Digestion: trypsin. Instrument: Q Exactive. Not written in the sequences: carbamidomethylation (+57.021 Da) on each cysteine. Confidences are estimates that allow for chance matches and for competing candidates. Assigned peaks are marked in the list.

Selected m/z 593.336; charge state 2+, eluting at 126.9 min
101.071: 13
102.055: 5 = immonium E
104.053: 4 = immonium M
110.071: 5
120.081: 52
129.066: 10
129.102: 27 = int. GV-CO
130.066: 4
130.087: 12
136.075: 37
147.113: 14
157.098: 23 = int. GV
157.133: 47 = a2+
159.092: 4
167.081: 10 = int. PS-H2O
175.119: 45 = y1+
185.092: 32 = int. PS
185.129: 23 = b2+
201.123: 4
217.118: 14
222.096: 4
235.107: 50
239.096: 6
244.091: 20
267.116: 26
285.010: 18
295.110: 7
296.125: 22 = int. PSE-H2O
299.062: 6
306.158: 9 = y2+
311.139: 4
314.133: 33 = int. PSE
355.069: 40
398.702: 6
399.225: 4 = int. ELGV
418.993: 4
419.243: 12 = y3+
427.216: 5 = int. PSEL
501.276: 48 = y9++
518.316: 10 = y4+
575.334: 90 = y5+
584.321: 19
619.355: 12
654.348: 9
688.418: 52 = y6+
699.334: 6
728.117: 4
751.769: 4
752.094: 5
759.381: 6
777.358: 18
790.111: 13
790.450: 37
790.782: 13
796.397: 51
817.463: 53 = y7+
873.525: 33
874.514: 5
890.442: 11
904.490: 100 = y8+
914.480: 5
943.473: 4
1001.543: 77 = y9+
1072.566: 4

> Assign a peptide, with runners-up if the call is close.
- IAPSELGVLMR, confident, 99%

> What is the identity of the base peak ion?
The ion y8+ gives the peak at m/z 904.490; it corresponds to the last 8 residues (SELGVLMR), charge 1+.